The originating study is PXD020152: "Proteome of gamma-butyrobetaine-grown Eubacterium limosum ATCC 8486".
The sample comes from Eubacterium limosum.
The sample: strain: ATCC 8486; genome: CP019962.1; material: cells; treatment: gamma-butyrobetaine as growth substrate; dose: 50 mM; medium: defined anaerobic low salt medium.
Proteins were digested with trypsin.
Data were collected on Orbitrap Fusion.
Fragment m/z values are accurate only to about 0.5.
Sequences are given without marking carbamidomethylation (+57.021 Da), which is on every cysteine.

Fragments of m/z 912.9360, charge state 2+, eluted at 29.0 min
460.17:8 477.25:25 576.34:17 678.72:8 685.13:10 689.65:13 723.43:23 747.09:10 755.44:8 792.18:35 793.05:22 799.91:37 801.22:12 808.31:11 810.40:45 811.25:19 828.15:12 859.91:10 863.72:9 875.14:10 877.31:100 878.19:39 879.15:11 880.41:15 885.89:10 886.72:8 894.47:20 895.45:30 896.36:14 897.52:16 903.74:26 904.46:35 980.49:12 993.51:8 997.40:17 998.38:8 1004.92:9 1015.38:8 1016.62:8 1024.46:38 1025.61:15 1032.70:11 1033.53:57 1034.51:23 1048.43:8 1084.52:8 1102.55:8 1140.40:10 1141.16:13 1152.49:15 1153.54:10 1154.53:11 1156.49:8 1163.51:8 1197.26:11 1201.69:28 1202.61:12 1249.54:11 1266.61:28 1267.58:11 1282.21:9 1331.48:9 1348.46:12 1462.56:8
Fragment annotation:
477.25 y4
576.34 y5 +V
723.43 y6 +F
810.40 y7 +S
1024.46 y9 +LT
1152.49 y10 +Q
1266.61 y11 +N
755.44 y13++ +NE
801.22 b7
1015.38 b9 +LT
1102.55 b10 +S
1249.54 b11 +F
1462.56 b13 +VN
460.17 y4-NH3
997.40 b9-H2O
1084.52 b10-H2O
811.25 y7 13C
1025.61 y9 13C
1153.54 y10 13C
1267.58 y11 13C
Sequence: VSENENQLTSFVNSEK
How sure: very strong
PTMs: none
Calculated mass: 1823.8537 Da
Error: +2.0 ppm
Share of listed intensity explained: 30%
Cleavages seen: 9 of 15
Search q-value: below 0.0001
Measured neutral mass: 1823.857 Da
Residues the ladder does not order: V1-E3, N4-E5, L8-T9, S14-K16